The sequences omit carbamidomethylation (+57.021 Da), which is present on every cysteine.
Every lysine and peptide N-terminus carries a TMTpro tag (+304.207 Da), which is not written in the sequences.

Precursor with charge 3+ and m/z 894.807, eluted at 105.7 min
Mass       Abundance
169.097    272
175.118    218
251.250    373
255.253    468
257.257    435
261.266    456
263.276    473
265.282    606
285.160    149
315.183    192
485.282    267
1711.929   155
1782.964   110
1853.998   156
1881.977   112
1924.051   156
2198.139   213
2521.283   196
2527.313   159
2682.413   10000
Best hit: TALPDRPETAAAAAAAAAASDPAAAR
Conf.: 60%
Precursor neutral mass: 2681.399 Da
Fragment assignments:
precursor 2682.41
y(5) 485.28
y(1) 175.12
b(21) 2198.14
b(17) 1854.00
b(15) 1711.93
b(16) 1782.96

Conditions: The origin of the sample is Cricetulus griseus. Recorded for this sample: run type: fraction series; strain: CHO-K1 GS; material: cells; extract: tryptic peptides, high pH reversed-phase fraction; fraction: fraction 2. Digest: trypsin. The peptides were measured on timsTOF Pro.